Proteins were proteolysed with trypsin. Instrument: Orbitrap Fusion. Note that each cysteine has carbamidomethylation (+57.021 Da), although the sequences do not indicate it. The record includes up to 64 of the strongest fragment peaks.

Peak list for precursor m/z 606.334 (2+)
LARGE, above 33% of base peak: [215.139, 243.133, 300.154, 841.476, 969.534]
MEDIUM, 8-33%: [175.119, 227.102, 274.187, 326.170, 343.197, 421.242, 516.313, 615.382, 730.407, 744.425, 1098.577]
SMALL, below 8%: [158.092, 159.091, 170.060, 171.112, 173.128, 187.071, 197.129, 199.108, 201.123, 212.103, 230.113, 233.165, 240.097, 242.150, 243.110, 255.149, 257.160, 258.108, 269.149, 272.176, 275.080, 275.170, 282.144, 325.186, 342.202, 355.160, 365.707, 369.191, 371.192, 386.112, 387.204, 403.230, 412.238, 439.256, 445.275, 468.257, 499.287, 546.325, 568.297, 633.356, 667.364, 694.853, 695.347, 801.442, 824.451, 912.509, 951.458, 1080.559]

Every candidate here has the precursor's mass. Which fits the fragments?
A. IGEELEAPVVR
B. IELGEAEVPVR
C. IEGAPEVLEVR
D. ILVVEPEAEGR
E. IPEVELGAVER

C (IEGAPEVLEVR). b and y ions matched: 6 for A, 5 for B, 14 for C, 2 for D and 6 for E.

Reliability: confident
Identified fragments: 841.476 = y7 | 969.534 = y9 | 300.154 = b3 | 215.139 = a2 | 243.133 = b2 | 421.242 = y7++ | 274.187 = y2 | 615.382 = y5 | 1098.577 = y10 | 227.102 = int PE | 175.119 = y1 | 343.197 = a4 | 516.313 = y4 | 326.170 = int PEV | 744.425 = y6 | 258.108 = int EGA | 371.192 = b4 | 912.509 = y8 | 199.108 = int PE-CO | 403.230 = y3 | 187.071 = int EG | 568.297 = int PEVLE | 240.097 = int EGA-H2O | 824.451 = y7-NH3 | 439.256 = int PEVL | 1080.559 = y10-H2O | 158.092 = y1-NH3 | 282.144 = b3-H2O | 499.287 = y4-NH3 | 257.160 = y2-NH3 | 667.364 = int PEVLEV | 412.238 = y7-H2O++ | 342.202 = int EVL | 355.160 = int EGAP